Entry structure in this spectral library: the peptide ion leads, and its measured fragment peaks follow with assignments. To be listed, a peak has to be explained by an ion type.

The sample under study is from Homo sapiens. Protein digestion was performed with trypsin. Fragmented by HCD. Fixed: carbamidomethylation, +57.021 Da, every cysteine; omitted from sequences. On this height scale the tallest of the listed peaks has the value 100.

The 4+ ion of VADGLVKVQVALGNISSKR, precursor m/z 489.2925
<pre>
m/z 143.118 (I=82.2) [a2];
m/z 171.113 (I=37.9) [b2];
m/z 175.120 (I=33.9) [y1];
m/z 285.158 (I=6.2) [int(LGN)];
m/z 286.141 (I=32.7) [b3];
m/z 381.217 (I=10.3) [y7++];
m/z 390.244 (I=9.8) [y3];
m/z 455.299 (I=23.2) [int(VKVQ)];
m/z 477.286 (I=75.4) [y4];
m/z 590.361 (I=12.2) [y5];
m/z 704.414 (I=14.6) [y6];
m/z 744.405 (I=25.1) [y7-NH3];
m/z 749.963 (I=11.0) [y14++];
m/z 761.429 (I=100.0) [y7];
m/z 874.510 (I=40.0) [y8];
m/z 945.547 (I=29.2) [y9]
</pre>
Confidence: 99%

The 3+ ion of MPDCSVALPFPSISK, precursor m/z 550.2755
<pre>
m/z 120.081 (I=30.3) [imm. F];
m/z 129.103 (I=34.0) [y1-H2O];
m/z 130.086 (I=17.4) [y1-NH3];
m/z 147.113 (I=29.3) [y1];
m/z 167.082 (I=11.1) [int(PS-H2O)];
m/z 183.149 (I=15.7) [int(LP-CO)];
m/z 185.092 (I=18.8) [int(PS)];
m/z 201.124 (I=8.7) [int(SI)];
m/z 211.144 (I=11.5) [int(LP)];
m/z 213.087 (I=9.7) [int(PD)];
m/z 217.134 (I=53.5) [int(PF-CO)];
m/z 234.145 (I=22.6) [y2];
m/z 245.129 (I=28.6) [int(PF)];
m/z 280.166 (I=14.3) [int(PSI-H2O)];
m/z 298.177 (I=9.4) [int(PSI)];
m/z 347.229 (I=9.1) [y3];
m/z 373.118 (I=22.6) [int(PDC)];
m/z 385.207 (I=10.6) [int(PSIS)];
m/z 434.259 (I=10.2) [y4];
m/z 513.303 (I=9.9) [y5-H2O];
m/z 531.315 (I=100.0) [y5];
m/z 559.219 (I=9.3) [int(PDCSV)];
m/z 591.191 (I=9.0) [b5];
m/z 630.254 (I=21.4) [int(PDCSVA)];
m/z 678.384 (I=17.1) [y6];
m/z 690.256 (I=12.7) [b6];
m/z 761.295 (I=23.3) [b7];
m/z 775.435 (I=62.6) [y7]
</pre>
Confidence: 99%

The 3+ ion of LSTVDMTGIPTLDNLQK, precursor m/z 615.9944
<pre>
m/z 129.103 (I=30.3) [y1-H2O];
m/z 130.087 (I=15.1) [y1-NH3];
m/z 143.118 (I=13.7) [int(GI-CO)];
m/z 147.113 (I=27.6) [y1];
m/z 171.113 (I=29.4) [int(GI)];
m/z 173.129 (I=19.4) [a2];
m/z 181.097 (I=12.8) [int(PT-H2O)];
m/z 187.144 (I=9.9) [int(TL-CO)];
m/z 199.108 (I=20.3) [int(PT)];
m/z 201.124 (I=22.8) [b2];
m/z 215.139 (I=10.8) [int(TL)];
m/z 257.161 (I=8.9) [y2-H2O];
m/z 258.142 (I=14.5) [y2-NH3];
m/z 275.171 (I=13.8) [y2];
m/z 284.161 (I=11.8) [b3-H2O];
m/z 343.161 (I=13.0) [int(LDN)];
m/z 427.219 (I=13.7) [int(PTLD)];
m/z 502.302 (I=16.9) [y4];
m/z 541.262 (I=8.2) [int(PTLDN)];
m/z 730.414 (I=33.7) [y6];
m/z 787.365 (I=14.8) [b8-H2O];
m/z 805.369 (I=9.7) [b8];
m/z 831.460 (I=45.4) [y7];
m/z 910.502 (I=18.7) [y8-H2O];
m/z 911.492 (I=11.2) [y8-NH3];
m/z 928.510 (I=100.0) [y8]
</pre>
Confidence: 99%

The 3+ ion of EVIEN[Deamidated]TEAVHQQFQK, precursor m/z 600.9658
<pre>
m/z 101.072 (I=23.8) [imm. Q];
m/z 102.056 (I=24.2) [a1];
m/z 110.072 (I=14.8) [imm. H];
m/z 120.082 (I=49.0) [imm. F];
m/z 129.103 (I=42.0) [y1-H2O];
m/z 130.087 (I=21.9) [y1-NH3];
m/z 147.114 (I=43.5) [y1];
m/z 201.125 (I=100.0) [a2];
m/z 215.140 (I=40.4) [int(IE-CO)];
m/z 229.120 (I=43.3) [b2];
m/z 243.135 (I=19.2) [int(IE)];
m/z 608.313 (I=25.1) [y10++];
m/z 665.827 (I=37.1) [y11++];
m/z 678.360 (I=11.8) [y5];
m/z 721.344 (I=34.3) [y12-H2O++];
m/z 730.347 (I=30.2) [y12++];
m/z 786.890 (I=14.9) [y13++];
m/z 815.420 (I=34.8) [y6];
m/z 914.488 (I=14.2) [y7];
m/z 985.529 (I=15.2) [y8]
</pre>
Confidence: 98%